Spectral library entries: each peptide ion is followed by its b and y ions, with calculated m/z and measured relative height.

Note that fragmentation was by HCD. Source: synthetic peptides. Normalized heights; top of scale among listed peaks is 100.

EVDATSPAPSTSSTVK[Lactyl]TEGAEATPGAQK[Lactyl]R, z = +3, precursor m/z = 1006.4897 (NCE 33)
175.12 | 22% (y1)
364.71 | 15% (y6++)
603.26 | 9% (b6)
728.40 | 100% (y6)
829.45 | 33% (y7)
900.49 | 26% (y8)
1029.53 | 34% (y9)
1157.59 | 19% (y11)
1286.63 | 12% (y12)
1387.68 | 18% (y13)

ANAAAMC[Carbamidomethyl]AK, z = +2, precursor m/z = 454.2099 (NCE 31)
147.11 | 23% (y1)
186.09 | 100% (b2)
218.15 | 11% (y2)
257.12 | 30% (b3)
290.63 | 4% (y5++)
328.16 | 5% (b4)
361.67 | 1% (y7++)
378.18 | 23% (y3)
399.20 | 9% (b5)
509.22 | 30% (y4)
580.26 | 81% (y5)
651.30 | 51% (y6)
722.33 | 48% (y7)
836.38 | 3% (y8)

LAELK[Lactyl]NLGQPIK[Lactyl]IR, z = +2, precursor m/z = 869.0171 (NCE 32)
175.12 | 54% (y1)
185.13 | 37% (b2)
288.20 | 21% (y2)
314.17 | 51% (b3)
427.26 | 21% (b4)
488.32 | 29% (y3)
601.40 | 3% (y4)
625.36 | 3% (b11++)
627.37 | 17% (b5)
655.89 | 1% (y10++)
698.46 | 97% (y5)
741.41 | 11% (b6)
826.51 | 18% (y6)
854.50 | 12% (b7)
883.54 | 100% (y7)
911.52 | 3% (b8)
996.62 | 33% (y8)
1039.58 | 4% (b9)
1110.66 | 65% (y9)
1310.78 | 22% (y10)
1423.86 | 5% (y11)
1552.91 | 2% (y12)
1562.92 | 1% (b13)

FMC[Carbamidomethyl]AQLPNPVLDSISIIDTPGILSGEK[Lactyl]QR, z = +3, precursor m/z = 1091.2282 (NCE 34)
175.12 | 47% (y1)
279.12 | 4% (b2)
303.18 | 4% (y2)
503.29 | 15% (y3)
578.82 | 10% (y10++)
629.34 | 3% (y11++)
632.34 | 6% (y4)
689.36 | 15% (y5)
776.39 | 37% (y6)
889.47 | 33% (y7)
1002.56 | 6% (y8)
1059.58 | 10% (y9)
1156.63 | 100% (y10)
1257.68 | 43% (y11)
1271.63 | 18% (b11)
1372.71 | 41% (y12)
1386.65 | 3% (b12)
1485.79 | 20% (y13)
1586.77 | 6% (b14)
1598.87 | 5% (y14)
1673.80 | 5% (b15)
1685.91 | 9% (y15)

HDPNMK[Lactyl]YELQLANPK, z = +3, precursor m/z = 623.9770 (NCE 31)
127.05 | 1% (b2++)
147.11 | 48% (y1)
244.17 | 100% (y2)
253.09 | 45% (b2)
271.67 | 1% (y5++)
350.15 | 1% (b3)
358.21 | 41% (y3)
392.24 | 3% (y7++)
398.18 | 38% (b6++)
464.19 | 12% (b4)
479.71 | 8% (b7++)
542.33 | 55% (y5)
544.23 | 18% (b8++)
595.23 | 37% (b5)
600.77 | 7% (b9++)
664.80 | 1% (b10++)
670.39 | 41% (y6)
721.34 | 11% (b11++)
756.86 | 2% (b12++)
760.89 | 1% (y12++)
783.47 | 47% (y7)
795.35 | 83% (b6)
912.51 | 35% (y8)
958.41 | 19% (b7)
1075.58 | 38% (y9)
1087.45 | 37% (b8)
1200.54 | 5% (b9)
1275.69 | 1% (y10)
1328.59 | 6% (b10)
1406.73 | 1% (y11)

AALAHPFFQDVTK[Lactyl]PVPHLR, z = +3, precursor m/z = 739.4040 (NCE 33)
143.08 | 2% (b2)
175.12 | 6% (y1)
256.17 | 5% (b3)
261.66 | 7% (y4++)
288.20 | 2% (y2)
327.20 | 1% (b4)
359.72 | 3% (y6++)
425.26 | 2% (y3)
459.78 | 3% (y7++)
464.26 | 12% (b5)
492.26 | 2% (b9++)
510.30 | 1% (y8++)
522.31 | 32% (y4)
549.77 | 3% (b10++)
561.31 | 1% (b6)
621.38 | 4% (y5)
649.83 | 1% (b12++)
708.38 | 4% (b7)
718.44 | 100% (y6)
828.45 | 1% (y13++)
855.45 | 6% (b8)
896.48 | 1% (b16++)
918.55 | 11% (y7)
983.51 | 5% (b9)
1019.60 | 20% (y8)
1098.54 | 19% (b10)
1118.67 | 2% (y9)
1197.61 | 8% (b11)
1233.69 | 3% (y10)
1298.65 | 10% (b12)
1498.77 | 2% (b13)
1508.82 | 1% (y12)

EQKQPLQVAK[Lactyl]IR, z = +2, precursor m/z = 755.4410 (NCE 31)
175.12 | 96% (y1)
258.11 | 5% (b2)
288.20 | 4% (y2)
386.20 | 9% (b3)
488.32 | 32% (y3)
511.79 | 2% (b9++)
559.36 | 100% (y4)
658.42 | 89% (y5)
668.39 | 11% (b11++)
690.92 | 31% (y11++)
852.46 | 43% (b7)
951.53 | 36% (b8)
1022.56 | 11% (b9)
1335.76 | 3% (b11)
1380.83 | 2% (y11)

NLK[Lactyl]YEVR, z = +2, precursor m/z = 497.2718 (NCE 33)
175.12 | 14% (y1)
228.13 | 7% (b2)
274.19 | 31% (y2)
283.65 | 1% (y4++)
383.71 | 6% (y5++)
403.23 | 13% (y3)
410.22 | 1% (b6++)
428.25 | 14% (b3)
440.25 | 3% (y6++)
566.29 | 77% (y4)
591.31 | 1% (b4)
720.36 | 1% (b5)
766.41 | 100% (y5)
879.49 | 6% (y6)

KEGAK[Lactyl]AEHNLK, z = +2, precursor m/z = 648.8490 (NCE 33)
147.11 | 47% (y1)
258.14 | 8% (b2)
260.20 | 2% (y2)
315.17 | 1% (b3)
356.19 | 1% (y6++)
374.24 | 48% (y3)
462.23 | 2% (b8++)
511.30 | 100% (y4)
640.34 | 97% (y5)
657.36 | 10% (b6)
786.40 | 4% (b7)
923.46 | 16% (b8)
1150.59 | 8% (b10)
1168.60 | 2% (y10)